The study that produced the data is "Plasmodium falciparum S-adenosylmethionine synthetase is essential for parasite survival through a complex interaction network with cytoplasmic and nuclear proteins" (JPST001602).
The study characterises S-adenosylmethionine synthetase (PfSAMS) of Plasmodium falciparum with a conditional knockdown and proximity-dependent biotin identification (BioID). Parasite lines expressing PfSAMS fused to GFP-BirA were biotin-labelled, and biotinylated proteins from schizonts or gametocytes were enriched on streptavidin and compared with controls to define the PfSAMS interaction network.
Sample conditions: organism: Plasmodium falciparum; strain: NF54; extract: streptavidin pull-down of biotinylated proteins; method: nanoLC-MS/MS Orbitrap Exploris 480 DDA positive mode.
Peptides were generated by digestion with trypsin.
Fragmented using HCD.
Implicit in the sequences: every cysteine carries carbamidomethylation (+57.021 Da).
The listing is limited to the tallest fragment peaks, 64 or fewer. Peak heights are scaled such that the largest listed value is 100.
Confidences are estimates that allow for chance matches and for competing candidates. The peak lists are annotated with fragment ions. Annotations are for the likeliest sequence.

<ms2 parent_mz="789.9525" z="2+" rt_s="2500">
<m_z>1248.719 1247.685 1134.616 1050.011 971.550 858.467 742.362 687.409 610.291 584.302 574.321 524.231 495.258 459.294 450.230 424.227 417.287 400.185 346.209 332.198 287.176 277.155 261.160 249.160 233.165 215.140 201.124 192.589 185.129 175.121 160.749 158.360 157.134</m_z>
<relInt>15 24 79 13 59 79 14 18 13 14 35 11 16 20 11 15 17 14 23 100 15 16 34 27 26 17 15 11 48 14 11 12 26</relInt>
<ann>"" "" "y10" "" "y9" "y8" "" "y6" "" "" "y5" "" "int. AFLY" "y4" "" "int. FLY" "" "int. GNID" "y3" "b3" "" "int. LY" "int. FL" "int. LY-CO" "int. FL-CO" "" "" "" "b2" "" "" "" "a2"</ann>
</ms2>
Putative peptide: IAFLYLGNIDLAQK (prob. 0.99)
Monoisotopic mass: 1577.8817 Da | Observed mass: 1577.890 Da | Residues the ladder does not order: I1-A2, G7-N8, A12-K14